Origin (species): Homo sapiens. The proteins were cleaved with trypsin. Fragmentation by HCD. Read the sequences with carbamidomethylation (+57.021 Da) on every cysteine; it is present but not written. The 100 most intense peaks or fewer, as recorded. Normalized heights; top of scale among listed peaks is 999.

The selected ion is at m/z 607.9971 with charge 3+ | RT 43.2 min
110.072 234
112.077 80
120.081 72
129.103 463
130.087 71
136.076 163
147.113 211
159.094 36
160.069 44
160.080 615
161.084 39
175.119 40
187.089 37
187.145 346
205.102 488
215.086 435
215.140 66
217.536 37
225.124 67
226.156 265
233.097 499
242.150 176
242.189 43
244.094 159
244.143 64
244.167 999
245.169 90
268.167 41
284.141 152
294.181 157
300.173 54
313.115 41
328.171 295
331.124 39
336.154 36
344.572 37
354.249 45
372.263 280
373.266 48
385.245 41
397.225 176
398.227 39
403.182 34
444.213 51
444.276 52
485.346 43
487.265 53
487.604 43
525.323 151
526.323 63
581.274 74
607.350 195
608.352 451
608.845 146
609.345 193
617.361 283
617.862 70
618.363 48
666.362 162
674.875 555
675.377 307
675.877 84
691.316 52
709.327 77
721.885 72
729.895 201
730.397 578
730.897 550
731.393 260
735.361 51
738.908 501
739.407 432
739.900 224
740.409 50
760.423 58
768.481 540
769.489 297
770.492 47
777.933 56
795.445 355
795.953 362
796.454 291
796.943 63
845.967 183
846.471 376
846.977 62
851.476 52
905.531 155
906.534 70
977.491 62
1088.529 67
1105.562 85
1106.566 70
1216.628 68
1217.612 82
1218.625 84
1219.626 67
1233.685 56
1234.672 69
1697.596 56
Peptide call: MTIQDSLQHPWIKPK (confident)
Modified residues: none
Formula: C83H132N22O22S
Theoretical neutral mass: 1820.9607 Da
Mass error: +4.8 ppm
Share of listed intensity explained: 72%
Bond coverage: 11 of 14
Precursor neutral mass: 1820.969 Da
Order not shown by the fragments: S6-Q8, P10-W11
Matched peaks:
y_1: 147.11
y_2: 244.17
y_3: 372.26
y_4: 485.35
y_6: 768.48
y_7: 905.53
y_10++: 617.36
y_11++: 674.88
y_12++: 738.91
y_13++: 795.45
y_14++: 845.97
b_2: 233.10
y_1-H2O: 129.10
y_1-NH3: 130.09
y_2-H2O: 226.16
y_3-H2O: 354.25
y_11-NH3++: 666.36
y_12-H2O++: 729.90
y_12-NH3++: 730.40
b_2-H2O: 215.09
b_3-H2O: 328.17
a_2: 205.10
int(TI-CO): 187.15
int(TI): 215.14
int(IQ): 242.15
int(IK): 242.19
int(QD): 244.09
int(PW): 284.14
int(WI): 300.17
int(QDS-H2O): 313.12
int(QDS): 331.12
int(PWI): 397.23
int(IQDS): 444.21
int(PWIK): 525.32
imm. H: 110.07
imm. W: 159.09
y_2 13C: 245.17
y_3 13C: 373.27
int(PWI) 13C: 398.23
int(PWIK) 13C: 526.32
y_10++ 13C: 617.86
y_10++ 13C2: 618.36
y_11++ 13C: 675.38
y_11++ 13C2: 675.88
y_12-NH3++ 13C: 730.90
y_12-NH3++ 13C2: 731.39
y_12++ 13C: 739.41
y_6 13C: 769.49
y_6 13C2: 770.49
y_13++ 13C: 795.95
y_13++ 13C2: 796.45
y_7 13C: 906.53